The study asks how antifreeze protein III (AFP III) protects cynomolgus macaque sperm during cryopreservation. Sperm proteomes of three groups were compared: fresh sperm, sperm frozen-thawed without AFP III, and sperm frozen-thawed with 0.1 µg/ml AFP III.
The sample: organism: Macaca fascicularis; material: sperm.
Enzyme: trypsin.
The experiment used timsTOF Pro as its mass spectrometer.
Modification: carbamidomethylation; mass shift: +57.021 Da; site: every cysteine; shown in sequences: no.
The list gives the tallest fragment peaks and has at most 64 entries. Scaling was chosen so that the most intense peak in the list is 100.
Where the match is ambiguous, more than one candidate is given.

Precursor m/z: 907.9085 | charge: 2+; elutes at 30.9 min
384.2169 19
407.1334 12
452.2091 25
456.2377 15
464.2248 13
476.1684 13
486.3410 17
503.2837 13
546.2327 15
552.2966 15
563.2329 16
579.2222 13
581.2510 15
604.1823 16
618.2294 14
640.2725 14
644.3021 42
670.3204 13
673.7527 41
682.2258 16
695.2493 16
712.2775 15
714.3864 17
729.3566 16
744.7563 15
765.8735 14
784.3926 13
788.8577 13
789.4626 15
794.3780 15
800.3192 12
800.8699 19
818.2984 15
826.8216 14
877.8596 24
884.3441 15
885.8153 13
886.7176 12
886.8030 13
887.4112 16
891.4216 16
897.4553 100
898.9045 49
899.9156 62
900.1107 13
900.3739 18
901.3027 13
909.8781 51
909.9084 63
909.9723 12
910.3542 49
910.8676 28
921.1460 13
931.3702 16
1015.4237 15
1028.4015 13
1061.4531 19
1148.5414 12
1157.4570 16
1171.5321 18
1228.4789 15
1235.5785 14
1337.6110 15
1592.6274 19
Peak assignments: none
Top candidate: none found